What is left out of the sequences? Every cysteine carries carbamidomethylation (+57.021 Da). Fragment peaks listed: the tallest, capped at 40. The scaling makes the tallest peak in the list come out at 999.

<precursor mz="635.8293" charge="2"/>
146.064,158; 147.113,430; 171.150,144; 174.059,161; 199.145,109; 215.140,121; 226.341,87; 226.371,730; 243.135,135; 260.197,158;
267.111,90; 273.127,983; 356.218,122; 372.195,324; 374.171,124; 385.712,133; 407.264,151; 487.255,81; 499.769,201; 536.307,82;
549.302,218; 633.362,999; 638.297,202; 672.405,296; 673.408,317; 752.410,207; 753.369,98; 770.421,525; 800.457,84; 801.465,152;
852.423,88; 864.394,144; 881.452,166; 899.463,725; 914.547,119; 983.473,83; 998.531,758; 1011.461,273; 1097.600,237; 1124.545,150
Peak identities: 147.113: y(1) +K | 260.197: y(2) +L | 407.264: y(3) +F | 536.307: y(4) +E | 633.362: y(5) +P | 770.421: y(6) +H | 385.712: y(6)^2+ | 899.463: y(7) +E | 998.531: y(8) +V | 499.769: y(8)^2+ | 1097.600: y(9) +V | 549.302: y(9)^2+ | 174.059: b(1) +(+42.01)-M | 273.127: b(2) +V | 372.195: b(3) +V | 638.297: b(5) +EH | 864.394: b(7) +PE | 1011.461: b(8) +F | 1124.545: b(9) +L | 752.410: y(6)-H2O | 881.452: y(7)-H2O | 146.064: a(1) | 983.473: a(8) | 171.150: internal VV-CO | 199.145: internal VV | 267.111: internal EH | 374.171: internal PEF | 487.255: internal PEFL
Assignment: (+42.01)-MVVEHPEFLK
Confidence in the match: very strong
Close rivals: -
Modifications: acetylation on the N-terminus
Formula: C59H91N13O16S
Theoretical neutral mass: 1269.6427 Da
Observed mass: 1269.644 Da

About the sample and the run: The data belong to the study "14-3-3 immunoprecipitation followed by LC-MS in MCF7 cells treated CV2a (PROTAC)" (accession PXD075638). This sample is of Homo sapiens origin. The digesting enzyme was trypsin. Measured on Orbitrap Exploris 480 (HCD).